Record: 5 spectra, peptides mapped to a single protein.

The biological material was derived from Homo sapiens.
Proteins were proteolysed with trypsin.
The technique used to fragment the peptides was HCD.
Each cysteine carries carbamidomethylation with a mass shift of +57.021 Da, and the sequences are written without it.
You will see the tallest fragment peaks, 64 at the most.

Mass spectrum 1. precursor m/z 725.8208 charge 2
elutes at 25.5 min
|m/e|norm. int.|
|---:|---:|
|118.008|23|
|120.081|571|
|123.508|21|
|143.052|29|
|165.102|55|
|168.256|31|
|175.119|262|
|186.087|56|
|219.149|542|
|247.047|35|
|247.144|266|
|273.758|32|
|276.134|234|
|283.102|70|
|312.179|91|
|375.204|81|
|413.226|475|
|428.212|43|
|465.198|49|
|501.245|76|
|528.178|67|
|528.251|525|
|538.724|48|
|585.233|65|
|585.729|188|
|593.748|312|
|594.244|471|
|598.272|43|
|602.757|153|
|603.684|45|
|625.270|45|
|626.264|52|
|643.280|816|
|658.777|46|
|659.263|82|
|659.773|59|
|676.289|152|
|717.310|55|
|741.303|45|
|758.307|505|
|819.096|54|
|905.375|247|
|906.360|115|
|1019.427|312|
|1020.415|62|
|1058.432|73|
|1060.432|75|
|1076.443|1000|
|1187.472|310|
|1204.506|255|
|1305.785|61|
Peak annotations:
| m/z | ion |
|---|---|
| 120.081 | imm(F) |
| 175.119 | y1 |
| 186.087 | QG internal |
| 219.149 | a2 |
| 247.144 | b2 |
| 276.134 | FQ internal |
| 312.179 | y2 |
| 375.204 | b3 |
| 413.226 | y3 |
| 528.251 | y4 |
| 538.724 | y9(2+) |
| 593.748 | y10-H2O(2+) |
| 594.244 | y10-NH3(2+) |
| 602.757 | y10(2+) |
| 625.270 | y5-H2O |
| 643.280 | y5 |
| 676.289 | y11(2+) |
| 717.310 | precursor-NH3(2+) |
| 758.307 | y6 |
| 905.375 | y7 |
| 906.360 | b8-NH3 |
| 1019.427 | y8 |
| 1020.415 | b9-H2O |
| 1058.432 | y9-H2O |
| 1076.443 | y9 |
| 1187.472 | y10-NH3 |
| 1204.506 | y10 |
Peptide matches:
1. VFQGNFDN[+0.9840]DTHR: very high, 99%

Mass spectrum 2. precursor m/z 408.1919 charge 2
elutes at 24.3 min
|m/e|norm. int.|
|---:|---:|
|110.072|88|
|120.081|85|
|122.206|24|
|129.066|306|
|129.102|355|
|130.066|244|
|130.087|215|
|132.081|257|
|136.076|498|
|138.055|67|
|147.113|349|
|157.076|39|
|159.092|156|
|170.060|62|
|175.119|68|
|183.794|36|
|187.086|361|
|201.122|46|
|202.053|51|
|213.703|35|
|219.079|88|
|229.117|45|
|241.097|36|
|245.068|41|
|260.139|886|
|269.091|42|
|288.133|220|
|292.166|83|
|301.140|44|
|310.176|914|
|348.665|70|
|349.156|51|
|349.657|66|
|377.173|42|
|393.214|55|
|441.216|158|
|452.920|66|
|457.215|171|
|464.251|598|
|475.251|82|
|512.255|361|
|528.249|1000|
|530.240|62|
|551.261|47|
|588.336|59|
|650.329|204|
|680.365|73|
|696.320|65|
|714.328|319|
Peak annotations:
| m/z | ion |
|---|---|
| 129.102 | y1-H2O |
| 130.087 | y1-NH3 |
| 136.076 | imm(Y) |
| 147.113 | y1 |
| 159.092 | imm(W) |
| 219.079 | AM[+15.9949] internal |
| 260.139 | a2 |
| 288.133 | b2 |
| 292.166 | y2-H2O |
| 310.176 | y2 |
| 349.156 | y5-NH3(2+) |
| 393.214 | y3-CH4SO |
| 457.215 | y3 |
| 464.251 | y4-CH4SO |
| 528.249 | y4 |
| 650.329 | y5-CH4SO |
| 714.328 | y5 |
Peptide matches:
1. TWAM[+15.9949]YK: very high, 99%

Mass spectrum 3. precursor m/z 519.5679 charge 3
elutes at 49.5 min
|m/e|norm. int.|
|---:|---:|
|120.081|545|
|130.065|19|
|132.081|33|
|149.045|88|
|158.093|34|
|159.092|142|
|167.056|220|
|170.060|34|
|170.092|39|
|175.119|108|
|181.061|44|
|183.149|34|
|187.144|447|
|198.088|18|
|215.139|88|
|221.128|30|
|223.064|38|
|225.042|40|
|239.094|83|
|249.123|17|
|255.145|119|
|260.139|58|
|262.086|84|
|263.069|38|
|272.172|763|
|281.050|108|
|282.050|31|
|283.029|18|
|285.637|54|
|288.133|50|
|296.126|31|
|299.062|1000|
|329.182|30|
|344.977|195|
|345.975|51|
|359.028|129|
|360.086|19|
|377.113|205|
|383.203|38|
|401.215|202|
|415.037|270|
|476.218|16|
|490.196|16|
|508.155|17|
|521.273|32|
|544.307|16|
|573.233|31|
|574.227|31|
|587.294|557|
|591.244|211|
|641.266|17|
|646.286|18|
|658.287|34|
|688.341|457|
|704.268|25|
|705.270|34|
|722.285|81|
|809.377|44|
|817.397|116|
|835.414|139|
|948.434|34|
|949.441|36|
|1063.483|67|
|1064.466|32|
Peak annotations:
| m/z | ion |
|---|---|
| 120.081 | imm(F) |
| 158.093 | y1-NH3 |
| 159.092 | imm(W) |
| 175.119 | y1 |
| 187.144 | a2 |
| 215.139 | b2 |
| 221.128 | FT-CO internal |
| 249.123 | FT internal |
| 255.145 | y2-NH3 |
| 260.139 | TW-CO internal |
| 262.086 | NM[+15.9949] internal |
| 263.069 | M[+15.9949]D internal |
| 272.172 | y2 |
| 285.637 | y4-NH3(2+) |
| 288.133 | TW internal |
| 329.182 | b3 |
| 377.113 | NM[+15.9949]D internal |
| 383.203 | y3-H2O |
| 401.215 | y3 |
| 476.218 | b4 |
| 490.196 | LNM[+15.9949]D internal |
| 508.155 | NM[+15.9949]DM internal |
| 573.233 | b5-H2O |
| 587.294 | y4 |
| 591.244 | b5 |
| 658.287 | b6-CH4SO |
| 688.341 | y5 |
| 704.268 | b6-H2O |
| 722.285 | b6 |
| 817.397 | y6-H2O |
| 835.414 | y6 |
| 948.434 | y7-H2O |
| 949.441 | y7-H2O 13C |
Peptide matches:
1. TLNM[+15.9949]DMFTWEPR: very high, 99%

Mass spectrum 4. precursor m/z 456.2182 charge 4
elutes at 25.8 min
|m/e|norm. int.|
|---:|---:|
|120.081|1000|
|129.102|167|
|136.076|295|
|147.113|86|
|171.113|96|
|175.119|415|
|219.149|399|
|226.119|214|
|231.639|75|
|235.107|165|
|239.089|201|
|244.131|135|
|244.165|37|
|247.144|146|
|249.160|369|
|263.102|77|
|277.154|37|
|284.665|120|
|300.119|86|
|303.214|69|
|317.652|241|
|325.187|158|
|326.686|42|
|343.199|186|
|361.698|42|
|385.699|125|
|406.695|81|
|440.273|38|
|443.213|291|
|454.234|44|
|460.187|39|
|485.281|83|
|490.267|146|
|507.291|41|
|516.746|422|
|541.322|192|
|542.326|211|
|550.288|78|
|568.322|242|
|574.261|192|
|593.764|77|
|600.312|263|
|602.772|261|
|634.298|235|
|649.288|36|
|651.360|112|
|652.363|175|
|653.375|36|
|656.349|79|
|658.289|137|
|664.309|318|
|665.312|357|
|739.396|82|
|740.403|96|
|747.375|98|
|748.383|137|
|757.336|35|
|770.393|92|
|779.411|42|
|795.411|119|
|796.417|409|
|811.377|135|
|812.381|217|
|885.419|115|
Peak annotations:
| m/z | ion |
|---|---|
| 120.081 | imm(F) |
| 129.102 | y1-H2O |
| 147.113 | y1 |
| 226.119 | b2-H2O |
| 244.131 | b2 |
| 303.214 | y2 |
| 325.187 | b3-H2O |
| 343.199 | b3 |
| 385.699 | y6(2+) |
| 440.273 | y3 |
| 443.213 | y7(2+) |
| 490.267 | b4 |
| 516.746 | y8(2+) |
| 541.322 | y4 |
| 574.261 | y9(2+) |
| 593.764 | y10-H2O(2+) |
| 600.312 | b5-H2O |
| 602.772 | y10(2+) |
| 656.349 | y5 |
| 658.289 | y11-NH3(2+) |
| 770.393 | y6 |
| 885.419 | y7 |
Peptide matches:
1. DKVFQGN[+0.9840]FDNDTHRK: very high, 99%

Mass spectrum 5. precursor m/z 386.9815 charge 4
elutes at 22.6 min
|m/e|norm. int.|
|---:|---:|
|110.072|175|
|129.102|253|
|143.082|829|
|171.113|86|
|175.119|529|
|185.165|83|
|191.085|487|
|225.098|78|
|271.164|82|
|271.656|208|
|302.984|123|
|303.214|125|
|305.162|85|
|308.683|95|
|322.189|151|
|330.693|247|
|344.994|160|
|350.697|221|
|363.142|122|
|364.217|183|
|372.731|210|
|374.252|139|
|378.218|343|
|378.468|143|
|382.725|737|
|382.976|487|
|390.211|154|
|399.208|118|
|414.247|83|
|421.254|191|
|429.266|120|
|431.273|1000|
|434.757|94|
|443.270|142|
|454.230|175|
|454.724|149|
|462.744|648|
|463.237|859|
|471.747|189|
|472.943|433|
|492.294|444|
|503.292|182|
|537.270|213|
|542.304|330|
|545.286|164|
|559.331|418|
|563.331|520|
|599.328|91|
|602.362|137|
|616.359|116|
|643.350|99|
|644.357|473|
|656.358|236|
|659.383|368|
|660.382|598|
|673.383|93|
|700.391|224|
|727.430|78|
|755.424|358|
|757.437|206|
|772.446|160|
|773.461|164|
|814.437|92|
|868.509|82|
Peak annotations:
| m/z | ion |
|---|---|
| 175.119 | y1 |
| 271.656 | y5-NH3(2+) |
| 303.214 | y2 |
| 308.683 | b5(2+) |
| 330.693 | y6(2+) |
| 374.252 | y3 |
| 378.218 | b7-NH3(2+) |
| 382.725 | precursor-NH3(4+) |
| 382.976 | precursor-NH3(4+) 13C |
| 414.247 | y4-NH3 |
| 429.266 | y12(3+) |
| 431.273 | y4 |
| 434.757 | b8-NH3(2+) |
| 443.270 | b8(2+) |
| 472.943 | y13(3+) |
| 542.304 | y5-NH3 |
| 559.331 | y5 |
| 599.328 | b5-NH3 |
| 616.359 | b5 |
| 643.350 | y6-NH3 |
| 656.358 | b6-NH3 |
| 660.382 | y6 |
| 673.383 | b6 |
| 700.391 | y13-NH3(2+) |
| 755.424 | b7-NH3 |
| 772.446 | b7 |
| 773.461 | y7 |
| 868.509 | b8-NH3 |
Peptide matches:
1. KMRVTGVITQGAKR: very high, 99%

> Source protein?
EGF-like repeat and discoidin I-like domain-containing protein 3 (EDIL3, O43854).

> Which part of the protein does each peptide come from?
KMRVTGVITQGAKR (223-236), TWAMYK (256-261), TLNMDMFTWEPR (343-354), DKVFQGNFDNDTHRK (430-444), VFQGNFDNDTHR (432-443).

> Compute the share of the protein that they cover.
That is 47 of 480 residues, so 10%.